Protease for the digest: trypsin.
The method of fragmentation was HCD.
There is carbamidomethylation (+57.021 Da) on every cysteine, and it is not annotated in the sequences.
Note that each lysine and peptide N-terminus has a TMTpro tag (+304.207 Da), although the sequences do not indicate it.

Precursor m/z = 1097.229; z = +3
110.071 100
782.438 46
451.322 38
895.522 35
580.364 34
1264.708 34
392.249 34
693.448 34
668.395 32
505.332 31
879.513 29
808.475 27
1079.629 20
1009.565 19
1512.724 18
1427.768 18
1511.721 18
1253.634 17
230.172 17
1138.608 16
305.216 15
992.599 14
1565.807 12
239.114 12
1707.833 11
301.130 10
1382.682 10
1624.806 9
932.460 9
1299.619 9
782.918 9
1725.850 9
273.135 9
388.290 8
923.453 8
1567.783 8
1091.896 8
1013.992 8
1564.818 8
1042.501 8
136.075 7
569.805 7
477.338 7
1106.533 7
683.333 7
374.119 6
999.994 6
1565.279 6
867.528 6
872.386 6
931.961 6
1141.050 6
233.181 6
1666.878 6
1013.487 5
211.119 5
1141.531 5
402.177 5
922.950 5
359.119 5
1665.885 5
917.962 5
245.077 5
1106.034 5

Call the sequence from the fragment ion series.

With a charge of 3+, the precursor at m/z 1097.229 amounts to 3288.665 Da as a neutral molecule.

y-ion series, C-terminus onward, starting at 19.018 (water plus a proton):
y1 451.322: +432.304 = K(+304.21)
y2 580.364: +129.042 = E
y3 693.448: +113.084 = L/I
y4 808.475: +115.027 = D
y5 879.513: +71.038 = A
y6 992.599: +113.086 = L/I
y7 1079.629: +87.030 = S
y9 1264.708: +185.079 = a mass that would fit A + N, or G + Q
y10 1427.768: +163.060 = Y
y11 1564.818: +137.050 = H
y12 1665.885: +101.067 = T
Remainder from the last y ion to MH+: 1623.79 = a gap that this step does not resolve

b ions in order from the N-terminus, measured from a proton (1.007):
b1 392.249: +391.242 = S with the terminal +304.21
b2 505.332: +113.083 = L/I
b3 668.395: +163.063 = Y
b4 782.438: +114.043 = N
b5 895.522: +113.084 = L/I
b6 1009.565: +114.043 = N
b7 1138.608: +129.043 = E
b8 1253.634: +115.026 = D
b9 1382.682: +129.048 = E
b10 1511.721: +129.039 = E
b11 1624.806: +113.085 = L/I
b12 1725.850: +101.044 = T

Sequence with mass gaps: SLYNLNEDEELTHY[185.079]SLADLEK. L stands for leucine or isoleucine, which have the same mass.

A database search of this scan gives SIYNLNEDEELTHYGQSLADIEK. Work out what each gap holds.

GQ accounts for the 185.079 gap (calc. 185.080).
The whole peptide comes to 3288.665 Da, against 3288.665 measured.

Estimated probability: 99%
Peak annotations:
110.071,imm H
782.438,b4
451.322,y1
895.522,b5
580.364,y2
1264.708,y9
392.249,b1
693.448,y3
668.395,b3
505.332,b2
879.513,y5
808.475,y4
1079.629,y7
1009.565,b6
1512.724,b10 isotope
1427.768,y10
1511.721,b10
1253.634,b8
1138.608,b7
305.216,intact tag
992.599,y6
239.114,internal TH
1707.833,b12-H2O
301.130,internal HY
1382.682,b9
1624.806,b11
932.460,b13 2+ isotope
782.918,y11 2+
1725.850,b12
273.135,internal HY-CO
923.453,b13-NH3 2+
1013.992,b14 2+ isotope
1564.818,y11
136.075,imm Y
477.338,a2
1106.533,b16 2+ isotope
374.119,internal EDE
867.528,a5
931.961,b13 2+
1666.878,y12 isotope
1013.487,b14 2+
211.119,internal TH-CO
402.177,internal THY
922.950,b13-H2O 2+
359.119,internal NED
1665.885,y12
245.077,internal ED
1106.034,b16 2+